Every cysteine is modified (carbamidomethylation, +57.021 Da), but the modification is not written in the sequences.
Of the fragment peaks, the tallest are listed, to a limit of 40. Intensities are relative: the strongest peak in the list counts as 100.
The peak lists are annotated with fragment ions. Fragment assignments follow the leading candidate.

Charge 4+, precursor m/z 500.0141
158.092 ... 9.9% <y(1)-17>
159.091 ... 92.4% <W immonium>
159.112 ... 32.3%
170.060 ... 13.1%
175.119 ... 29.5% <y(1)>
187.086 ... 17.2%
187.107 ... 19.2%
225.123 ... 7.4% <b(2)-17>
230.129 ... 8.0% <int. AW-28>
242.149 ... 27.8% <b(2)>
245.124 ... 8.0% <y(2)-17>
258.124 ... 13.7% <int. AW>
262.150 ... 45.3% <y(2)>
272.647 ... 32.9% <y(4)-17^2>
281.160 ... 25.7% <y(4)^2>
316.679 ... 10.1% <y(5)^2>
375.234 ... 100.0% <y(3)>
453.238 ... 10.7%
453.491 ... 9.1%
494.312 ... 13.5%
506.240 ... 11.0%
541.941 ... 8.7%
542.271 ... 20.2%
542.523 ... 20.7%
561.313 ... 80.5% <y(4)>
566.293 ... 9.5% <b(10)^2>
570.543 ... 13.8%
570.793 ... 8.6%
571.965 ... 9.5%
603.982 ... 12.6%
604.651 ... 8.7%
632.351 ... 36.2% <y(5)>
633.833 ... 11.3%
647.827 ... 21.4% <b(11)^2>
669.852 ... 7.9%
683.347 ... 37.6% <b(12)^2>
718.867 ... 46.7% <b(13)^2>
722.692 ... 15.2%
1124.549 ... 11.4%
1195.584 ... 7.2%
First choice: IQQFRKADGSYAAWLSR (99%)
Chemical formula: C90H137N27O25
Intensity explained: 70%

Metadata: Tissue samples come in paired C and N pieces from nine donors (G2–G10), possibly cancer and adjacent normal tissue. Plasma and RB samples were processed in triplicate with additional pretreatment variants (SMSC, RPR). Conditions of this sample: material: plasma. Peptides were generated by digestion with trypsin. MS/MS fragmentation: HCD.